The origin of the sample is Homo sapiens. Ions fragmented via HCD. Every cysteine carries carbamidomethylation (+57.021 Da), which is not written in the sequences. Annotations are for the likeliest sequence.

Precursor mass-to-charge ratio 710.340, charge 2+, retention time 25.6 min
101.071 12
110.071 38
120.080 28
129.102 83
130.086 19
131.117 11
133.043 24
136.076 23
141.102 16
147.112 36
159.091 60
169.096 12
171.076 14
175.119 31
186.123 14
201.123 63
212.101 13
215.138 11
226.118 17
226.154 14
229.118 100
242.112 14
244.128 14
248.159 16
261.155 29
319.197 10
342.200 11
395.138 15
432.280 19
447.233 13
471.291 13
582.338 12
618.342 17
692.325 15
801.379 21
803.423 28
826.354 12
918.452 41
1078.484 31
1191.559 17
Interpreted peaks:
- 147.112: y1 +K
- 248.159: y2 +T
- 319.197: y3 +A
- 432.280: y4 +L
- 618.342: y6 +AD
- 803.423: y8 +GQ
- 918.452: y9 +D
- 1078.484: y10 +C
- 1191.559: y11 +L
- 229.118: b2 +VE
- 342.200: b3 +L
- 129.102: y1-H2O
- 130.086: y1-NH3
- 201.123: a2
- 101.071: imm(Q)
- 133.043: imm(C(cam))
Possible sequences: {"VELCDGQADLATK": "near certain, 99%"}
Theoretical neutral mass: 1418.6711 Da | Bond coverage: 9 of 12 | Species: Homo sapiens